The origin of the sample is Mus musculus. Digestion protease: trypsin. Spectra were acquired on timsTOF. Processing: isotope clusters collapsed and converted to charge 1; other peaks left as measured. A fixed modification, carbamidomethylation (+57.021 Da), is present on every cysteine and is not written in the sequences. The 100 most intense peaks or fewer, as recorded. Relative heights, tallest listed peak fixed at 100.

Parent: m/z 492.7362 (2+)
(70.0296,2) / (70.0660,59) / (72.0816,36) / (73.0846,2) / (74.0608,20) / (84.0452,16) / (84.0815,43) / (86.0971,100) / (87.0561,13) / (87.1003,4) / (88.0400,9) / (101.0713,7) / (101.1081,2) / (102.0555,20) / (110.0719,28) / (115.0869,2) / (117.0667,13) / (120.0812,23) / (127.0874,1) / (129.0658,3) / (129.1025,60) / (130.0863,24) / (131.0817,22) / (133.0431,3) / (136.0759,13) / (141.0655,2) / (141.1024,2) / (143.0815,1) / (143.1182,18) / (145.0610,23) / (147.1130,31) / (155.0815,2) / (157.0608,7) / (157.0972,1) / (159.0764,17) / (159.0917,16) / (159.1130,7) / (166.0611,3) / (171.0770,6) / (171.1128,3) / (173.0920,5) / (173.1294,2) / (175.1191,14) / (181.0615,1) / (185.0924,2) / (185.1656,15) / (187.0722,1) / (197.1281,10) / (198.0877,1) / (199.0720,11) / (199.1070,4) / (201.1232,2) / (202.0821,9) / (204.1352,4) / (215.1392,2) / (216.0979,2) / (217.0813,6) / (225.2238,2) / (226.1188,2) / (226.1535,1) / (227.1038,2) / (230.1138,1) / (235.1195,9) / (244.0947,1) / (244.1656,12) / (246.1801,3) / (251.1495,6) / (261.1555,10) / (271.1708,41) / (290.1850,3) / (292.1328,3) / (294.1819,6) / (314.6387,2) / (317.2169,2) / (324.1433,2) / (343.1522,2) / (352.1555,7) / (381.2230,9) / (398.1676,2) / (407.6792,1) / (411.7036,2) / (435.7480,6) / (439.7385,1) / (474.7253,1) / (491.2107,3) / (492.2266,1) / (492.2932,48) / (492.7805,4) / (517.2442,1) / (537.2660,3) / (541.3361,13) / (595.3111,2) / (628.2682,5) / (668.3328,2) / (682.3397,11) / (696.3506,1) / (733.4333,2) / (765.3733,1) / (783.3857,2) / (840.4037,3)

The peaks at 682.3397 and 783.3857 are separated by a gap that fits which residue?
Taking the difference yields 101.0460, in agreement with threonine (T), residue mass 101.0477.

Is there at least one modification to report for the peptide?
No reportable modification.

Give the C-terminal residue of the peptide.
Lysine, symbol K.

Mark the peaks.
| m/z | ion |
|---|---|
| 147.1130 | y_1 |
| 246.1801 | y_2 |
| 595.3111 | y_5 |
| 682.3397 | y_6 |
| 783.3857 | y_7 |
| 840.4037 | y_8 |
| 145.0610 | b_2 |
| 202.0821 | b_3 |
| 129.1025 | y_1-18 |
| 130.0863 | y_1-17 |
| 765.3733 | y_7-18 |
| 411.7036 | y_8-18(2+) |
| 117.0667 | a_2 |
| 72.0816 | V immonium |
| 74.0608 | T immonium |
| 84.0815 | K-17 immonium |
| 88.0400 | D immonium |
| 101.1081 | K immonium |
| 120.0812 | F immonium |
| 73.0846 | V immonium M+1 |

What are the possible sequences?
SGGTSDSFVK - very high, 99%

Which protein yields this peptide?
Synaptotagmin-like protein 5 (Sytl5, Q80T23), residues 627 to 636 (shared; other genes: 1).

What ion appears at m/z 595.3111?
m/z: 595.3111 | Ion: y_5 | Description: the last 5 residues (DSFVK), charge 1+